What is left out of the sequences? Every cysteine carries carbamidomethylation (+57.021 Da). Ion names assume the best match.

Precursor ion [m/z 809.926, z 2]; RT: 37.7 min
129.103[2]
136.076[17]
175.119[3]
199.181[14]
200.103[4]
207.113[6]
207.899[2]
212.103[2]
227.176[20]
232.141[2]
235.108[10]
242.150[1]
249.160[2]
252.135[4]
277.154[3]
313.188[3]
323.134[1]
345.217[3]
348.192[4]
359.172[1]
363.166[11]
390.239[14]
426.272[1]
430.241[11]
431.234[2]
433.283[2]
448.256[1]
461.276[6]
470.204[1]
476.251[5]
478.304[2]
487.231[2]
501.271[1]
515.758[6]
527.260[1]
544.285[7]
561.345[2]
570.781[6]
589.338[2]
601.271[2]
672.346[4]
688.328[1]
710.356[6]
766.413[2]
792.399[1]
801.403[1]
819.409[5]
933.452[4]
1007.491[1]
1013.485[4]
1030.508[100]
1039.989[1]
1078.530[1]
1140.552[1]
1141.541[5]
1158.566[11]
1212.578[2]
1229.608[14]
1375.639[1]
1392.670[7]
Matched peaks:
- 136.076: immonium Y
- 175.119: y1
- 199.181: a2
- 200.103: internal AQ
- 207.113: internal YA-28
- 212.103: internal PN
- 227.176: b2
- 232.141: y2
- 235.108: internal YA
- 249.160: internal LY-28
- 277.154: internal LY
- 348.192: internal LYA
- 359.172: internal PNF
- 363.166: internal YAQ
- 390.239: b3
- 430.241: y4
- 433.283: a4
- 461.276: b4
- 476.251: internal LYAQ
- 487.231: internal QPNF
- 515.758: y9(2+)
- 527.260: y5-17
- 544.285: y5
- 570.781: y10-18(2+)
- 589.338: b5
- 601.271: internal PNFQN
- 672.346: y6
- 688.328: y12-17(2+)
- 801.403: precursor-17(2+)
- 819.409: y7
- 933.452: y8
- 1013.485: y9-17
- 1030.508: y9
- 1140.552: y10-18
- 1141.541: y10-17
- 1158.566: y10
- 1212.578: y11-17
- 1229.608: y11
- 1375.639: y12-17
- 1392.670: y12
Putative IDs:
1. LLYAQPNFQNPTGR [99%]
Molecular formula: C73H111N21O21
Theoretical neutral mass: 1617.8263 Da
Bond coverage: 11 of 13
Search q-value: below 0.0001
Neutral mass: 1617.837 Da

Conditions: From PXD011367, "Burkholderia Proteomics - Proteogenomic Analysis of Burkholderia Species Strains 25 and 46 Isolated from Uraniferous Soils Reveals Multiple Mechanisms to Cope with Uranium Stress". Organism: Burkholderia sp. H5.7(2011). The sample: strain: SRS-46; genome: SAMN08567954; material: cells; treatment: untreated (no uranium); dose: 0 µM uranium; time: 1 day; medium: 4 M medium with 0.04% yeast extract. The peptides come from proteins digested with trypsin. Recorded on Q Exactive.